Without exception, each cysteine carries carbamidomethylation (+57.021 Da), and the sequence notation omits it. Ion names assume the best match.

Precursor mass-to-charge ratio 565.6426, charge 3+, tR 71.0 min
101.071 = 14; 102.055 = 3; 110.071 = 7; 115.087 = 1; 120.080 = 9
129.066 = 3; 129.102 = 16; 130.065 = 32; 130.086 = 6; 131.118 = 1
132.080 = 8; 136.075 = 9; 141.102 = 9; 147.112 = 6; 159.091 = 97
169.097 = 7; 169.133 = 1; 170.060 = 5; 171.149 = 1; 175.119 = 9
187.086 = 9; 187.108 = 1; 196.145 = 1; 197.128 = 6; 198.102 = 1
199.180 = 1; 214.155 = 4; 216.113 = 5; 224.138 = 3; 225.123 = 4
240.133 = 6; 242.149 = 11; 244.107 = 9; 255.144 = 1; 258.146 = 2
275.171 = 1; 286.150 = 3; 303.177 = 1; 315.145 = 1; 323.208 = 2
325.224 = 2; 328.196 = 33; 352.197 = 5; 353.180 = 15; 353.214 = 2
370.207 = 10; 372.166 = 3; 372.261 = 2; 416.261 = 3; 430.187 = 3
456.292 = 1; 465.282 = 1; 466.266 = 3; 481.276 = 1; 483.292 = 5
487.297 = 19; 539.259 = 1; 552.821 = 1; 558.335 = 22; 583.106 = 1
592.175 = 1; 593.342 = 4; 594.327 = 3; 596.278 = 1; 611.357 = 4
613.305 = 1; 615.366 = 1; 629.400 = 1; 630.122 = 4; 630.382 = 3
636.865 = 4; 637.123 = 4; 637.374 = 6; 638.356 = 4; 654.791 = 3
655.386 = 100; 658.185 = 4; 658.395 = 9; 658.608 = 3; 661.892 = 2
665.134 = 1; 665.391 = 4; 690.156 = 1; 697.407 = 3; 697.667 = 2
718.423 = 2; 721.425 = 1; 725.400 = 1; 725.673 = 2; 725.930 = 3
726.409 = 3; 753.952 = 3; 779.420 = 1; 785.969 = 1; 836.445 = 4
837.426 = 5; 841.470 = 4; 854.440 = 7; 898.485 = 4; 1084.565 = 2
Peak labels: 655.386: y6 | 159.091: W immonium | 328.196: y6^2 | 558.335: y5 | 487.297: y4 | 353.180: b3-NH3 | 101.071: a1 | 242.149: b2 | 370.207: b3 | 141.102: internal PA-CO | 175.119: y1 | 244.107: internal WG | 169.097: internal PA | 240.133: internal PAA | 483.292: b4 | 352.197: b3-H2O | 216.113: internal WG-CO | 837.426: b7-NH3 | 836.445: b7-H2O | 593.342: b5-H2O | 841.470: y7 | 638.356: y6-NH3 | 214.155: a2 | 225.123: b2-NH3 | 898.485: y8 | 224.138: b2-H2O | 416.261: y3 | 466.266: b4-NH3 | 286.150: y2-NH3 | 372.166: internal QWG | 594.327: b5-NH3 | 430.187: internal WGW | 1084.565: y9 | 465.282: b4-H2O | 315.145: internal QW | 303.177: y2 | 481.276: internal PAALQ | 779.420: b6-H2O
Best candidate: QLQLQWGWPAALQR
Confidence: very strong, 99%
Formula: C79H119N23O19
Calculated mass: 1693.9053 Da
Neutral mass: 1693.906 Da

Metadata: Sampled organism(s): Homo sapiens. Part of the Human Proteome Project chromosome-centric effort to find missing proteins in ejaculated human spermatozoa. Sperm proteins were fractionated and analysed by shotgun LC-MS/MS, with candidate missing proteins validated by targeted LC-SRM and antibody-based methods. Recorded for this sample: material: ejaculated spermatozoa. The digest was prepared with trypsin. Peptides were fragmented with HCD.